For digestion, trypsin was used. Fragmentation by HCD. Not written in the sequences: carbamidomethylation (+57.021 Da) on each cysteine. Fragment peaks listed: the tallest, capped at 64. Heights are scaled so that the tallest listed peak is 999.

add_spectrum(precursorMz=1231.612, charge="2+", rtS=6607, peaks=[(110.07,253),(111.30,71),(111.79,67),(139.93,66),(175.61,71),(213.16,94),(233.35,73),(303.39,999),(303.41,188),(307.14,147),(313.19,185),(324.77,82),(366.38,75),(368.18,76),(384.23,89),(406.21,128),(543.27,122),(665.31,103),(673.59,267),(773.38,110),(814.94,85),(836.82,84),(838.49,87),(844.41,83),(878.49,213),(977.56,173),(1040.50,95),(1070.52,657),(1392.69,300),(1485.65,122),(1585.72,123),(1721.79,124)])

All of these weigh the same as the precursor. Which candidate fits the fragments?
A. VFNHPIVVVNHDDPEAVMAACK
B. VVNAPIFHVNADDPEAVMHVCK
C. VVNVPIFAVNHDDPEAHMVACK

B. How many b and y ions does each candidate match? 1 for A, 13 for B and 2 for C.

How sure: 0.99
Peak identities: 110.07 (immonium H); 307.14 (y2); 313.19 (b3); 368.18 (int VMH); 384.23 (b4); 406.21 (y3); 543.27 (y4); 665.31 (int PEAVMH); 773.38 (y6); 844.41 (y7); 878.49 (b8); 977.56 (b9); 1070.52 (y9); 1392.69 (b13); 1485.65 (y13); 1721.79 (y15)